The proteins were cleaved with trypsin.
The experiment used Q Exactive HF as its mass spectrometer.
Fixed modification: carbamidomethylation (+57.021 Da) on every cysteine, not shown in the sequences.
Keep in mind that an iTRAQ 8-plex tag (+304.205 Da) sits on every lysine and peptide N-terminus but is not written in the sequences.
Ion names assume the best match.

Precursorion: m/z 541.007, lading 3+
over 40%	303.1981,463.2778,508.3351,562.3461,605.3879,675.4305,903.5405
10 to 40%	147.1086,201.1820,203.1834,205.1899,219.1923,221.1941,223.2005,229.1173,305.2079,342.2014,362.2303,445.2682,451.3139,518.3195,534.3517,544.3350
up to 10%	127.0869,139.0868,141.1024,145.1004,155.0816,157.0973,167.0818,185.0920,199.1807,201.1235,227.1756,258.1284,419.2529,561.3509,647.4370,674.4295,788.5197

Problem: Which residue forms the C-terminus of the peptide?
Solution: Lysine [K].

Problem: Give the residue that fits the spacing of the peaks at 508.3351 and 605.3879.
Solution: The residue matching the gap of 97.0528 is proline (P), residue mass 97.0528.

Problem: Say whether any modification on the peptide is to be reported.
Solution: None.

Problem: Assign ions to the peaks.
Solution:
- 451.31: y1
- 508.34: y2
- 605.39: y3
- 303.20: y3^2
- 362.23: b1
- 463.28: b2
- 562.35: b3
- 675.43: b4
- 788.52: b5
- 903.54: b6
- 445.27: b2-H2O
- 544.34: b3-H2O
- 534.35: a3
- 647.44: a4
- 127.09: int. PG-CO
- 155.08: int. PG
- 199.18: int. LL-CO
- 201.12: int. TV
- 227.18: int. LL
- 229.12: int. LD
- 342.20: int. LLD
- 305.21: cleaved tag

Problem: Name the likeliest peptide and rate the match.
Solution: GTVLLDLPGK (firm)

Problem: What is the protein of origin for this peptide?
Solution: Anion exchange protein (SLC4A1, A0A452E115), residues 175 to 184; it is shared, with other genes numbering 6.

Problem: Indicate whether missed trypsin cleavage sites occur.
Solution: Missed cleavages: none.

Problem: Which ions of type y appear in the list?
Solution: y1, y2 and y3.